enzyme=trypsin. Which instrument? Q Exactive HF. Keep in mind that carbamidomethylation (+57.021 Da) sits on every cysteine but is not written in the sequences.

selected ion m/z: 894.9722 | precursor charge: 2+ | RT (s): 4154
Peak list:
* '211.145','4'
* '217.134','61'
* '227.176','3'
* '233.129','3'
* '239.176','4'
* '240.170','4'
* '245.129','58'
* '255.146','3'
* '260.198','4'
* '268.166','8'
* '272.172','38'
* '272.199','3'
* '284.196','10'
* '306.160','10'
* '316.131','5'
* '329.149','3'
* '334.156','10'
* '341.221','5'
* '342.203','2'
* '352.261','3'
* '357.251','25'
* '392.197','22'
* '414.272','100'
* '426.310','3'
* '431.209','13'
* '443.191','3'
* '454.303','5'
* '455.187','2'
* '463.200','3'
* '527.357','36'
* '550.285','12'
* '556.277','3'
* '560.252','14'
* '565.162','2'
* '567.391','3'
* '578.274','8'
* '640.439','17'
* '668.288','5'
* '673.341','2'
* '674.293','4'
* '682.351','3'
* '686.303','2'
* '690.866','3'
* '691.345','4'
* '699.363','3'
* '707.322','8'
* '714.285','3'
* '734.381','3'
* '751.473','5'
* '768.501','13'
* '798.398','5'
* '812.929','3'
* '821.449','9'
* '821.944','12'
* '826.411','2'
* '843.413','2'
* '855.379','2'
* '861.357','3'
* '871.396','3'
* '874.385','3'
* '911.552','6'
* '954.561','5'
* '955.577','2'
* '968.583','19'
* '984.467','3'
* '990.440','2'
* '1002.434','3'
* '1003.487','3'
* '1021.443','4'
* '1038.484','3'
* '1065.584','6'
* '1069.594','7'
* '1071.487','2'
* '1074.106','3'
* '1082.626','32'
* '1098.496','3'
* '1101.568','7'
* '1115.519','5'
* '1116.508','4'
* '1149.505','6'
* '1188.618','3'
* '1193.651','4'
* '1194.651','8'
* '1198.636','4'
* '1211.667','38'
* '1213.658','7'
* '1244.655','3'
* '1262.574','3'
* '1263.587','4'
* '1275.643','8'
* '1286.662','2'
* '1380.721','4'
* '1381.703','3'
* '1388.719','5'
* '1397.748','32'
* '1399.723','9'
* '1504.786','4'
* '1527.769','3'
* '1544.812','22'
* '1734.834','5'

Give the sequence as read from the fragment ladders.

The neutral mass of the precursor (m/z 894.9722, 2+) is 1787.930 Da.

y series (read from the C-terminus; start 19.018, water plus a proton):
y2 260.198: +241.180 = a mass that would fit K + L/I
y3 357.251: +97.053 = P
y4 414.272: +57.021 = G
y5 527.357: +113.085 = L/I
y6 640.439: +113.082 = L/I
y7 768.501: +128.062 = Q
y8 911.552: +143.051 = E(+14.02)
y9 968.583: +57.031 = G
y10 1082.626: +114.043 = N
y11 1211.667: +129.041 = E
y12 1397.748: +186.081 = W
y13 1544.812: +147.064 = F
Difference between MH+ and the last y ion: 244.13 = a mass that would fit F + P, or L/I + M

From a start of one proton (1.007), the b ions read from the N-terminal end:
b2 245.129: +244.122 = a mass that would fit F + P, or L/I + M
b3 392.197: +147.068 = F
b4 578.274: +186.077 = W
b5 707.322: +129.048 = E
b 1021.443: +314.121 = a mass that would fit Q + W
b 1149.505: +128.062 = Q

These steps get as far as [gap 244.122]FWENGE[Methyl]QLLGP[gap 241.180], leaving the gaps open. I and L are not distinguished.

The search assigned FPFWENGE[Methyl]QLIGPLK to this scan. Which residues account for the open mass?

Gap 244.122 -> FP (244.121)
Gap 241.180 -> LK (241.179)
Its calculated mass is 1787.925 Da, and the precursor gives 1787.930.

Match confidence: 0.90
Marked peaks: 260.20 -> y2 | 357.25 -> y3 | 414.27 -> y4 | 527.36 -> y5 | 640.44 -> y6 | 768.50 -> y7 | 911.55 -> y8 | 968.58 -> y9 | 1082.63 -> y10 | 1211.67 -> y11 | 1397.75 -> y12 | 1544.81 -> y13 | 245.13 -> b2 | 392.20 -> b3 | 578.27 -> b4 | 707.32 -> b5 | 1021.44 -> b8 | 1149.51 -> b9 | 751.47 -> y7-NH3 | 1193.65 -> y11-H2O | 1194.65 -> y11-NH3 | 1380.72 -> y12-NH3 | 690.87 -> y12-NH3++ | 812.93 -> y14-NH3++ | 861.36 -> b7-NH3 | 217.13 -> a2 | 550.29 -> a4 | 211.15 -> PL internal | 227.18 -> LI internal | 268.17 -> IGP internal | 284.20 -> LIG internal | 306.16 -> FW-CO internal | 316.13 -> WE internal | 329.15 -> GE[Methyl]Q internal | 334.16 -> FW internal | 431.21 -> PFW internal | 443.19 -> NGE[Methyl]Q internal | 463.20 -> FWE internal | 560.25 -> PFWE internal | 674.29 -> PFWEN internal